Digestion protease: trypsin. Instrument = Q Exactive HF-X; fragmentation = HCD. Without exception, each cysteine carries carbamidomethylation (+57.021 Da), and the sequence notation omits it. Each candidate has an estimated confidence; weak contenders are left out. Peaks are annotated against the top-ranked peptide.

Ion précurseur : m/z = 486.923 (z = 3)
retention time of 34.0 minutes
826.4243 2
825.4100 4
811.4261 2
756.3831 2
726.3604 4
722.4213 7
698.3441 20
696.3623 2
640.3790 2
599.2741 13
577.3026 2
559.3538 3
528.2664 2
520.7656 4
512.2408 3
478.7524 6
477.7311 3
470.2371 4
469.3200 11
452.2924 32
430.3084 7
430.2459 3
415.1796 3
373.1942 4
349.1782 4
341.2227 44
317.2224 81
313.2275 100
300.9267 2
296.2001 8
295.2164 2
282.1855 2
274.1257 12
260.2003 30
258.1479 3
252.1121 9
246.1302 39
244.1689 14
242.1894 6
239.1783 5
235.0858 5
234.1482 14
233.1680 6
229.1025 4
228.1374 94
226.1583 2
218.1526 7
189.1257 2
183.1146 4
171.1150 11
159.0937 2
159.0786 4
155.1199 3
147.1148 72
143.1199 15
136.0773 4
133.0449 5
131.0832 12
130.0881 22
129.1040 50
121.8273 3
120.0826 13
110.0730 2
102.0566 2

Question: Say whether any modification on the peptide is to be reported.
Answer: No reportable modification.

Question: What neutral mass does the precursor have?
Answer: Subtract 1.00728 from the m/z and multiply the result by 3: 1457.747 Da.

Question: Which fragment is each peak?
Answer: y1 at 147.1148; y6 at 726.3604; y9 2+ at 520.7656; y10 2+ at 577.3026; b2 at 159.0786; b10 2+ at 528.2664; y1-H2O at 129.1040; y1-NH3 at 130.0881; y2-NH3 at 258.1479; y9-NH3 2+ at 512.2408; a2 at 131.0832; imm E at 102.0566; imm H at 110.0730; imm F at 120.0826

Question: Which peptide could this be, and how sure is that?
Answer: SAFINTVHNAEQK
Match confidence: 0.99
Likely interfering peptide: CLVSYDSK, charge 2, m/z 486.24; its peaks: y2 at 234.1482; b2 at 274.1257; y3 at 349.1782; b3 at 373.1942; y5 at 599.2741; y6 at 698.3441; y7 at 811.4261